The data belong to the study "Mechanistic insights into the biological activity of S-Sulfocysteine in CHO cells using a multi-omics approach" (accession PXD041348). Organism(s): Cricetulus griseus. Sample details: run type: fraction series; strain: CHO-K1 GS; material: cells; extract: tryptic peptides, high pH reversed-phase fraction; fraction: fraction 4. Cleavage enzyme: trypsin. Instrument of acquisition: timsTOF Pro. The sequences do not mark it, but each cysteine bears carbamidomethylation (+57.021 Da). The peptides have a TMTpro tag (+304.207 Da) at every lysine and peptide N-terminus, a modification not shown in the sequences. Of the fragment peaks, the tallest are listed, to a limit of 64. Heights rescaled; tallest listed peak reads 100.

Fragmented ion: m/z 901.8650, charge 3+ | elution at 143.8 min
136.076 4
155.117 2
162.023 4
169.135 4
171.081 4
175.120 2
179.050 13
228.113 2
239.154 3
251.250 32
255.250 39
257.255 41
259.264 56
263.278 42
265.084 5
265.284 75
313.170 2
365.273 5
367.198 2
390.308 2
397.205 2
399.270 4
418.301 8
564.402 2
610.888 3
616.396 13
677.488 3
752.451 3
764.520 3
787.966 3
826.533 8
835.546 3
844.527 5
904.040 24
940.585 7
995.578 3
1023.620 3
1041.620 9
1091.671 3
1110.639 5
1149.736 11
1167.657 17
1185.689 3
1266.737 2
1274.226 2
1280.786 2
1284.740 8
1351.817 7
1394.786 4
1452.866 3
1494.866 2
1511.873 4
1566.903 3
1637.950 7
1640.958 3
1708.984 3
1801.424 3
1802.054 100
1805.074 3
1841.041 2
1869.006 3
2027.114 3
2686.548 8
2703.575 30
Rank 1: KLALDMATNAACASLLK [probable]
Chemical formula: C100[13C]21H210N24[15N]6O33S2
Theoretical neutral mass: 2702.5645 Da
Backbone bonds with an ion: 11 of 16
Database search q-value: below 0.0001
Order taken from the database: K1-D5, L16-K17
Peak annotations:
| m/z | ion |
|---|---|
| 2703.575 | parent |
| 1149.736 | b5 |
| 1637.950 | b10 |
| 1351.817 | b7 |
| 995.578 | y6 |
| 2027.114 | b14 |
| 835.546 | y5 |
| 1452.866 | b8 |
| 1708.984 | b11 |
| 677.488 | y3 |
| 1566.903 | b9 |
| 1869.006 | b12 |
| 764.520 | y4 |
| 1280.786 | b6 |
| 564.402 | y2 |